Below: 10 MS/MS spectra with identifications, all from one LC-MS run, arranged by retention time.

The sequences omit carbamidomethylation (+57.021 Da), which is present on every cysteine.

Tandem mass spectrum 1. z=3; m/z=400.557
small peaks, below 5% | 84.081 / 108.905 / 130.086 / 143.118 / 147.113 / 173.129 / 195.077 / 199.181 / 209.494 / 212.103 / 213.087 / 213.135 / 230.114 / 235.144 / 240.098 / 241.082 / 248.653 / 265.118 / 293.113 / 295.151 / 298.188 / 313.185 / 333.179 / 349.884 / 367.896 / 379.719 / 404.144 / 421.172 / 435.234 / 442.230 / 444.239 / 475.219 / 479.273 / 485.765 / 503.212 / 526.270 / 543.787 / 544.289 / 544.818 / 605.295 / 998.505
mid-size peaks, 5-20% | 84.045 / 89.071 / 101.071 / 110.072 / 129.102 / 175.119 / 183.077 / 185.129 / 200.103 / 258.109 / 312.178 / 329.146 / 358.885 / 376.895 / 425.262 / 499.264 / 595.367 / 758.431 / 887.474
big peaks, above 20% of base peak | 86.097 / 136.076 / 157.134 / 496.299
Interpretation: LAQEYVALHR
P(correct): 99%
Modified residues: none | Chemical formula: C54H86N16O15 | Calculated mass: 1198.6459 Da | Residues whose order the peaks leave open: none
Annotated peaks:
imm. E-H2O	84.045
imm. L/I	86.097
imm. Q	101.071
imm. H	110.072
imm. Y	136.076
a2	157.134
y1	175.119
b2	185.129
AQ internal	200.103
y3^2+	213.135
QE-CO internal	230.114
QE-H2O internal	240.098
y4^2+	248.653
QE internal	258.109
EY-CO internal	265.118
EY internal	293.113
y2-NH3	295.151
y5^2+	298.188
y2	312.178
b3	313.185
AQE internal	329.146
y6^2+	379.719
QEY internal	421.172
y3	425.262
y7-H2O^2+	435.234
b4	442.230
y7^2+	444.239
y4-NH3	479.273
y4	496.299
y8-H2O^2+	499.264
y9^2+	543.787
y9^2+ iso1	544.289
y5	595.367
b5	605.295
y6	758.431
y7	887.474
y8-NH3	998.505

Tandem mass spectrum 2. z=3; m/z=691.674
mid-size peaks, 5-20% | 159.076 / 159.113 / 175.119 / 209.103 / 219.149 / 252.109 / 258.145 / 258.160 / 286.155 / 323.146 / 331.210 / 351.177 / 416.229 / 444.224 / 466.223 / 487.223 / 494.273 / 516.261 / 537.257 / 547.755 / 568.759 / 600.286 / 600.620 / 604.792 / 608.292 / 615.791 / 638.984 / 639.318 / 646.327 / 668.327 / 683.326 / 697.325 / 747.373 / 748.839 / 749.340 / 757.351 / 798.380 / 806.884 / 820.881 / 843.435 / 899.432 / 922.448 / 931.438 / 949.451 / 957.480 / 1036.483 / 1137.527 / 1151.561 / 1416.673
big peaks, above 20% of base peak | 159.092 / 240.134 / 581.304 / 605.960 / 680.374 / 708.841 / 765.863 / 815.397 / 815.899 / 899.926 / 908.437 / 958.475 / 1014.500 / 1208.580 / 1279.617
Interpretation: ASVWVNHAGHGNYVSYGVR
P(correct): 99%
Modified residues: none | Chemical formula: C93H133N29O26 | Calculated mass: 2071.9977 Da | Residues whose order the peaks leave open: A1-S2, G17-V18
Annotated peaks:
b2	159.076
imm. W	159.092
y1	175.119
HA internal	209.103
b3-H2O	240.134
NH internal	252.109
b3	258.145
VW-CO internal	258.160
VW internal	286.155
NHA internal	323.146
y3	331.210
VNH internal	351.177
a4	416.229
b4	444.224
y4	494.273
WVNH internal	537.257
y5	581.304
y11^2+	604.792
y16^3+	605.960
b12^2+	615.791
y17^3+	638.984
y17^3+ iso1	639.318
y6	680.374
b13^2+	697.325
y13^2+	708.841
y14-NH3^2+	757.351
y14^2+	765.863
y15-NH3^2+	806.884
y15^2+	815.397
y15^2+ iso1	815.899
y7	843.435
y16-H2O^2+	899.432
y16-NH3^2+	899.926
y16^2+	908.437
b9	922.448
y17-NH3^2+	949.451
y8	957.480
y9	1014.500
y10	1151.561
y11	1208.580
y12	1279.617
y13	1416.673

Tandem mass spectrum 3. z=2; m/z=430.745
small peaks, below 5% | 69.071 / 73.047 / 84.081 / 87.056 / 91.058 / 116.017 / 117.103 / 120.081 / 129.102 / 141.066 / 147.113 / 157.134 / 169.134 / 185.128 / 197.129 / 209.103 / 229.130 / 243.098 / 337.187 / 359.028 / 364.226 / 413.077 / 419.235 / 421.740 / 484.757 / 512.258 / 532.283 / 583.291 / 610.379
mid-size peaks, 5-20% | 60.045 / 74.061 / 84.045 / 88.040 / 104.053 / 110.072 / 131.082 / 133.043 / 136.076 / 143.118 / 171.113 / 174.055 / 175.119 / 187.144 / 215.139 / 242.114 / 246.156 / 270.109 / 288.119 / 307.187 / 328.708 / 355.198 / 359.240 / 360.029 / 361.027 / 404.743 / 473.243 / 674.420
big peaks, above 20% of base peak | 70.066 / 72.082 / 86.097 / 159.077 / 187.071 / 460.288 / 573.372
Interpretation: DATLTIAR
P(correct): 99%
Modified residues: none | Chemical formula: C36H65N11O13 | Calculated mass: 859.4763 Da | Residues whose order the peaks leave open: D1-A2
Annotated peaks:
imm. T	74.061
imm. L/I	86.097
a1	88.040
IA-CO internal	157.134
a2	159.077
y1	175.119
IA internal	185.128
b2	187.071
TL-CO internal	187.144
TL-H2O internal	197.129
TL internal	215.139
y2-NH3	229.130
y2	246.156
b3-H2O	270.109
b3	288.119
y6-H2O^2+	328.708
y3	359.240
y7-H2O^2+	364.226
precursor-H2O^2+	421.740
y4	460.288
y5	573.372
y6	674.420

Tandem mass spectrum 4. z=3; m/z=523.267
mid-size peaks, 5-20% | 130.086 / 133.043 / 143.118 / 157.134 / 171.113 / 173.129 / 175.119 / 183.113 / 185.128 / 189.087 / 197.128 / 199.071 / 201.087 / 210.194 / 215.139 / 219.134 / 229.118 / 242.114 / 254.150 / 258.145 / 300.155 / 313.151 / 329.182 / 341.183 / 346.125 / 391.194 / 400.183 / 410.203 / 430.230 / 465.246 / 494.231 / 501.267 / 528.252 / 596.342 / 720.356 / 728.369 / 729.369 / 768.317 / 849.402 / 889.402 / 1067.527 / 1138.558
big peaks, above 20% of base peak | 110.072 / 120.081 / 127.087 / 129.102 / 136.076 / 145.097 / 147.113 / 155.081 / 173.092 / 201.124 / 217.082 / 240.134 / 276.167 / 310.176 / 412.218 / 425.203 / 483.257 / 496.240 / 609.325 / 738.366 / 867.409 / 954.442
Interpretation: ATGTVALSEELADYK
P(correct): 99%
Modified residues: none | Chemical formula: C68H110N16O26 | Calculated mass: 1566.7777 Da | Residues whose order the peaks leave open: A1-T2, G3-V5
Annotated peaks:
y1-H2O	129.102
y1-NH3	130.086
imm. Y	136.076
VA-CO internal	143.118
a2	145.097
y1	147.113
b2-H2O	155.081
AL-CO internal	157.134
VA internal	171.113
b2	173.092
TV-CO internal	173.129
TV-H2O internal	183.113
AL internal	185.128
SE-CO internal	189.087
SE-H2O internal	199.071
TV internal	201.124
SE internal	217.082
GTV-H2O internal	240.134
GTV internal	258.145
LAD internal	300.155
y2	310.176
b4-H2O	313.151
GTVA internal	329.182
SEE internal	346.125
b5-H2O	412.218
y3	425.203
b5	430.230
b6-H2O	483.257
y4	496.240
b6	501.267
b7-H2O	596.342
y5	609.325
y6-H2O	720.356
y6	738.366
y7-H2O	849.402
y7	867.409
y8	954.442
y9	1067.527
y10	1138.558

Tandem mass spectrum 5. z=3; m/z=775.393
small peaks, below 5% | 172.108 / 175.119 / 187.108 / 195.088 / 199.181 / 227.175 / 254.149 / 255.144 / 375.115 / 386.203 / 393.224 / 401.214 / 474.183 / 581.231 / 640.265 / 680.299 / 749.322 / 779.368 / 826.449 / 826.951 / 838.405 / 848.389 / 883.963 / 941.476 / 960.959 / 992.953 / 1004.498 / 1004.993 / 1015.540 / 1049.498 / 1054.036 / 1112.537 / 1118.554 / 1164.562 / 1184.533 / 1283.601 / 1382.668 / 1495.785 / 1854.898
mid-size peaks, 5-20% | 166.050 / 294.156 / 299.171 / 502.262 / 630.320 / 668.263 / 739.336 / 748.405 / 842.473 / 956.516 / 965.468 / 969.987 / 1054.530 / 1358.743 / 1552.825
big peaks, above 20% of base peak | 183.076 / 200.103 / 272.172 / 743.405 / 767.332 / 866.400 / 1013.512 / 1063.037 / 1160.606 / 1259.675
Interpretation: AQVSGDDVGHVVFGNVIQTEPR
P(correct): 99%
Modified residues: none | Chemical formula: C100H158N30O34 | Calculated mass: 2323.1557 Da | Residues whose order the peaks leave open: A1-Q2, F13-G14
Annotated peaks:
a2	172.108
y1	175.119
b2-NH3	183.076
VS internal	187.108
GH internal	195.088
b2	200.103
y2-NH3	255.144
y2	272.172
VGH internal	294.156
b3	299.171
SGDD internal	375.115
b4	386.203
VGHV internal	393.224
y3	401.214
y4	502.262
y5	630.320
y6	743.405
y13^2+	748.405
y15^2+	826.449
y15^2+ iso1	826.951
y7	842.473
y16^2+	883.963
y17^2+	941.476
y8	956.516
y18^2+	969.987
y19-H2O^2+	1004.498
y19-NH3^2+	1004.993
y19^2+	1013.512
y20-H2O^2+	1054.036
y20-NH3^2+	1054.530
y20^2+	1063.037
y21-NH3^2+	1118.554
y10	1160.606
b12	1164.562
y11	1259.675
y12	1358.743
y14	1552.825

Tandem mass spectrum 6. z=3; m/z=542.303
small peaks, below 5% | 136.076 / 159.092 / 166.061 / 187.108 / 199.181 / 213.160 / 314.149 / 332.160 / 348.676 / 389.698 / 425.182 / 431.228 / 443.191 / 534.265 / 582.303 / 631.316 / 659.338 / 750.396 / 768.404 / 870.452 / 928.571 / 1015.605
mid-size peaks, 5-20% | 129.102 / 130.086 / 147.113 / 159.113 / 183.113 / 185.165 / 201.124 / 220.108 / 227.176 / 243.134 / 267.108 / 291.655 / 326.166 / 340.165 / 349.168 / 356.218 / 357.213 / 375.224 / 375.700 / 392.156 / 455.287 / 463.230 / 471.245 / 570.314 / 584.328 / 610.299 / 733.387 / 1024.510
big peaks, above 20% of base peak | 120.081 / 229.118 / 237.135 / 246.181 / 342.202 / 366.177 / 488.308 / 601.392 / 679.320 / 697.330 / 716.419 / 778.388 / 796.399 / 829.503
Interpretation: VHEPFSVLDLLEVK
P(correct): 99%
Modified residues: none | Chemical formula: C76H121N17O22 | Calculated mass: 1623.8872 Da | Residues whose order the peaks leave open: V1-H2
Annotated peaks:
imm. F	120.081
y1-H2O	129.102
y1-NH3	130.086
y1	147.113
SV-CO internal	159.113
VL-CO internal	185.165
SV internal	187.108
LL-CO internal	199.181
LD-CO internal	201.124
VL internal	213.160
LL internal	227.176
LD internal	229.118
b2	237.135
LE internal	243.134
y2	246.181
HE internal	267.108
PFS-H2O internal	314.149
PFS internal	332.160
b6-H2O^2+	340.165
LDL internal	342.202
b6^2+	349.168
LLE internal	356.218
y3-H2O	357.213
b3	366.177
y3	375.224
b7-H2O^2+	389.698
PFSV internal	431.228
LDLL internal	455.287
b4	463.230
DLLE internal	471.245
y4	488.308
a5	582.303
y5	601.392
b5	610.299
PFSVLD internal	659.338
b6-H2O	679.320
b6	697.330
y6	716.419
a7	768.404
b7-H2O	778.388
b7	796.399
y7	829.503
y8	928.571
y9	1015.605
b9	1024.510

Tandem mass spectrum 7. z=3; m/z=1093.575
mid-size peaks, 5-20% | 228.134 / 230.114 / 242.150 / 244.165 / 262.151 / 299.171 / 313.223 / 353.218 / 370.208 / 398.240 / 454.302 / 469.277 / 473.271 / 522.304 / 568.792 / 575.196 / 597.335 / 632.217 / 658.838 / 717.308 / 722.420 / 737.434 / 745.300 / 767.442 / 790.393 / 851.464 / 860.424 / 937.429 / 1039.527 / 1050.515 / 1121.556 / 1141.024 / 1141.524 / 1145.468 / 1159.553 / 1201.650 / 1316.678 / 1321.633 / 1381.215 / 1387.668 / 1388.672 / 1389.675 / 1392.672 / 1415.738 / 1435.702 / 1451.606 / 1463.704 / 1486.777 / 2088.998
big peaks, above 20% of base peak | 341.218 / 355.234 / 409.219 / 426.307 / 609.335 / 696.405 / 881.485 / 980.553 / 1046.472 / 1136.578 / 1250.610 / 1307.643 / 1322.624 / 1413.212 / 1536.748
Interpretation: LVAGLPAAIANAKPDNWLAAAEAIM[Oxidation]TTDTQPK
P(correct): 90%
Modified residues: oxidation on M25 | Chemical formula: C145H236N38O46S | Calculated mass: 3277.7017 Da | Residues whose order the peaks leave open: L1-G4, P6-K13, P14-L18, A21-E22, T26-D28, T29-Q30, P31-K32
Annotated peaks:
y4-H2O^2+	228.134
y2	244.165
a4	313.223
b4	341.218
a5	426.307
b5	454.302
y4	473.271
y7	790.393
y8	937.429
y9	1050.515
y10	1121.556
y12	1321.633
y27-CH4SO^2+	1381.215
y13	1392.672
y27^2+	1413.212
y14	1463.704
y19	2088.998

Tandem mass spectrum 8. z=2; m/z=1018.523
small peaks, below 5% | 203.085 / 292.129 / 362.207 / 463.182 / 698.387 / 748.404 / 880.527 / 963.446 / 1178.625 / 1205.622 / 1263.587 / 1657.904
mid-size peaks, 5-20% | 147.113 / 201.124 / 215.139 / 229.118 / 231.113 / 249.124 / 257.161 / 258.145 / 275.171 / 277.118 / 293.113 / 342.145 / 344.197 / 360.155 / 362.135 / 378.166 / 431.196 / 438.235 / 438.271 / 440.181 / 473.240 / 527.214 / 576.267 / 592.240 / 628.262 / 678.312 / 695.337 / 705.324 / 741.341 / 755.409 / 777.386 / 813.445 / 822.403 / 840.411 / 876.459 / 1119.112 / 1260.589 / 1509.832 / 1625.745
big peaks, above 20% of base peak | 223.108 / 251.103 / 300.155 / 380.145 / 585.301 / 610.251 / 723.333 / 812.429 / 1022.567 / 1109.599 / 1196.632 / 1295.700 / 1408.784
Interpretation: SYEFTLVSSPLGGIFYQK
P(correct): 99%
Modified residues: none | Chemical formula: C97H142N20O28 | Calculated mass: 2035.0302 Da | Residues whose order the peaks leave open: S1-Y2, P10-L11
Annotated peaks:
y1	147.113
TL internal	215.139
a2	223.108
FT-H2O internal	231.113
FT internal	249.124
b2	251.103
y2-H2O	257.161
y2-NH3	258.145
y2	275.171
EF internal	277.118
YQ internal	292.129
YE internal	293.113
FTL-H2O internal	344.197
EFT-H2O internal	360.155
b3-H2O	362.135
FTL internal	362.207
EFT internal	378.166
b3	380.145
y3	438.235
PLGGI internal	438.271
YEF internal	440.181
b4	527.214
y4	585.301
b5-H2O	610.251
b5	628.262
y5	698.387
b6-H2O	723.333
b6	741.341
y6	755.409
y7	812.429
b7-H2O	822.403
b7	840.411
y9	1022.567
y10	1109.599
y11-H2O	1178.625
y11	1196.632
y12	1295.700
y13	1408.784
y14	1509.832

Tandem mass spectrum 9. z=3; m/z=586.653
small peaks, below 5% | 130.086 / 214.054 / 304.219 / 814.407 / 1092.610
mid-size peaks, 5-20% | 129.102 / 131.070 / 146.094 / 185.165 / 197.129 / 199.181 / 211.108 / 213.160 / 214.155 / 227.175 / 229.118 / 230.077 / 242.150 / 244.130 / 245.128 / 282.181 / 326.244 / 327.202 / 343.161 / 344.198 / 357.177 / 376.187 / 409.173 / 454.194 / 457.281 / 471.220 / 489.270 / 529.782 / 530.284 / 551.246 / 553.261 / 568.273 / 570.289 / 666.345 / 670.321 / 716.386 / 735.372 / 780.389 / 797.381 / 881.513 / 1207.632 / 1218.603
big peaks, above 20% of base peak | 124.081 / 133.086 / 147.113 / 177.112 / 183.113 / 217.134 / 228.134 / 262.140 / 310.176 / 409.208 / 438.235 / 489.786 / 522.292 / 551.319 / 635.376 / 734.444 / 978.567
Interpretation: [Gln->pyro-Glu]-QVVQLDNPFVLLFDK
P(correct): 99%
Modified residues: cyclisation to pyroglutamate on the N-terminus | Chemical formula: C84H128N18O23 | Calculated mass: 1756.9400 Da | Residues whose order the peaks leave open: Q1-V2
Annotated peaks:
y1-H2O	129.102
y1-NH3	130.086
y1	147.113
a2	183.113
VL-CO internal	185.165
LL-CO internal	199.181
b2	211.108
VL internal	213.160
QL-CO internal	214.155
PF-CO internal	217.134
LL internal	227.175
VQ internal	228.134
LD internal	229.118
DN internal	230.077
QL internal	242.150
y2-H2O	244.130
PF internal	245.128
y2	262.140
a3	282.181
b3	310.176
VLL internal	326.244
VVQ internal	327.202
LDN internal	343.161
PFV internal	344.198
QLD internal	357.177
LFD internal	376.187
y3	409.208
b4	438.235
PFVL internal	457.281
QLDN internal	471.220
LLFD internal	489.270
y8^2+	489.786
y4	522.292
b5	551.319
y5	635.376
b6	666.345
y12-NH3^2+	716.386
y6	734.444
b7	780.389
y7	881.513
y8	978.567
y9	1092.610
y10	1207.632

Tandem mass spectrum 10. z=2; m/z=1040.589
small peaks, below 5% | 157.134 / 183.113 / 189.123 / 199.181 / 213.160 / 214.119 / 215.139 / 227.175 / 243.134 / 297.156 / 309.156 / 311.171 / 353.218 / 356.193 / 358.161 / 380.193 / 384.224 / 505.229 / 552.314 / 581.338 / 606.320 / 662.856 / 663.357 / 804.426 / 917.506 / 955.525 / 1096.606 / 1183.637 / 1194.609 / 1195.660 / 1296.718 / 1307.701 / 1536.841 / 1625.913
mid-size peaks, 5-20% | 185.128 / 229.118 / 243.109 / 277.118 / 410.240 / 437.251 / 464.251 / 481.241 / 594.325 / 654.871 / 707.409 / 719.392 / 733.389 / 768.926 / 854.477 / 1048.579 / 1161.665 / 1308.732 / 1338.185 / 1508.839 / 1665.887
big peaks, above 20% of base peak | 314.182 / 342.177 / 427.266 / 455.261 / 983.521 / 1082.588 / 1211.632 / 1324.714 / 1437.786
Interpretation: GAGGVIPPNATLLFEVELLAV
P(correct): 99%
Modified residues: none | Chemical formula: C97H158N22O28 | Calculated mass: 2079.1616 Da | Residues whose order the peaks leave open: G1-G4, P8-L12, A20-V21
Annotated peaks:
y2	189.123
GGV internal	214.119
b4	243.109
PPN internal	309.156
a5	314.182
b5	342.177
EVE internal	358.161
PPNA internal	380.193
a6	427.266
b6-H2O	437.251
b6	455.261
PPNAT internal	481.241
FEVE internal	505.229
b7	552.314
PPNATL internal	594.325
b12	1048.579
b13	1161.665
b14	1308.732
b15	1437.786
a16	1508.839
b16	1536.841
y15	1625.913
b17	1665.887

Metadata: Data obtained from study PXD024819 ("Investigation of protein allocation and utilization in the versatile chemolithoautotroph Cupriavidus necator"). Species sampled: Cupriavidus necator H16. The proteins had been digested by trypsin. Note that the data were acquired on Q Exactive HF with HCD fragmentation.